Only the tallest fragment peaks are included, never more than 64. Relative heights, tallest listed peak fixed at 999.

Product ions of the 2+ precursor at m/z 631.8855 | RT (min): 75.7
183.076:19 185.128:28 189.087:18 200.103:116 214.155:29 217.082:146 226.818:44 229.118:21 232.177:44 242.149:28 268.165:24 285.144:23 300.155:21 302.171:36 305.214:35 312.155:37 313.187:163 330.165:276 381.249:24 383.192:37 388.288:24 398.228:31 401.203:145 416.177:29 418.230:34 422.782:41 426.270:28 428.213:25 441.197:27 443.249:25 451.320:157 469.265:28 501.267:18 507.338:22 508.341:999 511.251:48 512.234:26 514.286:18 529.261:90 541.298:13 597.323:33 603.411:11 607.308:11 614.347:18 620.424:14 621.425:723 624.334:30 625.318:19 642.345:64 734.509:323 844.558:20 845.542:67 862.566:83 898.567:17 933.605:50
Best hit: TDIAQLLGK[TMTpro] [near certain]
Modifications: a TMTpro tag on K9
Formula: C50[13C]7H100N12[15N]2O17
Monoisotopic mass: 1261.7566 Da
Precursor mass error: -0.2 ppm
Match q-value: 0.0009
Measured neutral mass: 1261.756 Da
Residues whose order the peaks leave open: T1-D2
Peak identities:
185.128,int IA
189.087,a_2
200.103,int AQ
214.155,int QL-CO
217.082,b_2
229.118,int DI
242.149,int QL
300.155,int DIA
302.171,a_3
305.214,intact tag
312.155,b_3-H2O
313.187,int IAQ
330.165,b_3
383.192,b_4-H2O
401.203,b_4
426.270,int IAQL
428.213,int DIAQ
451.320,y_1
501.267,a_5
508.341,y_2
511.251,b_5-H2O
512.234,b_5-NH3
529.261,b_5
603.411,y_3-H2O
614.347,a_6
621.425,y_3
624.334,b_6-H2O
625.318,b_6-NH3
642.345,b_6
734.509,y_4
845.542,y_5-NH3
862.566,y_5
933.605,y_6

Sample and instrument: The peptides result from digestion with trypsin. Acquisition instrument: Orbitrap Fusion Lumos.